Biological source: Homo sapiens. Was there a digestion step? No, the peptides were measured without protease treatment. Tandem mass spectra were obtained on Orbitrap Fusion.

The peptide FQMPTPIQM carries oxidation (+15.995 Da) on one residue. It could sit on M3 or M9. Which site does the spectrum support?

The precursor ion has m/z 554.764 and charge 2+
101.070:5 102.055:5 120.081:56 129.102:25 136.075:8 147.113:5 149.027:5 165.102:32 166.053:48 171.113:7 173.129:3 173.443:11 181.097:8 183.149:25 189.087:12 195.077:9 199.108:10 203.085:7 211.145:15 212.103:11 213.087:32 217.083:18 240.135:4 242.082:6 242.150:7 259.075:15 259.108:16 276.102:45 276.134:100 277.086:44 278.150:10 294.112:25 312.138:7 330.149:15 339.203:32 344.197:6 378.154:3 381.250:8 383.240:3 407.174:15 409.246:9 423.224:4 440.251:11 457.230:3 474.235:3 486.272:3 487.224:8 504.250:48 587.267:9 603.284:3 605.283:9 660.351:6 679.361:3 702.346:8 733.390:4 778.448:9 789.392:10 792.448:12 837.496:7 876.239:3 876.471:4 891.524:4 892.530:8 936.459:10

The fragment evidence, y1 at 166.053, y2 at 294.112 and y4 at 504.250, agrees with M9 but not with M3. The modified residue is M9: FQMPTPIQM(+15.99).

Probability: 0.99
Marked peaks:
y1: 166.053
y2: 294.112
y4: 504.250
y6: 702.346
b2: 276.134
b3: 407.174
b5: 605.283
y1-CH4SO: 102.055
y2-H2O: 276.102
y2-NH3: 277.086
y4-CH4SO: 440.251
y4-NH3: 487.224
b2-NH3: 259.108
b5-H2O: 587.267
int(PT-CO): 171.113
int(PT-H2O): 181.097
int(PI-CO): 183.149
int(PT): 199.108
int(PI): 211.145
int(IQ): 242.150
int(MPT-H2O): 312.138
int(MPT): 330.149
int(PIQ): 339.203
int(PTPI): 409.246
Imm-Q: 101.070
Imm-F: 120.081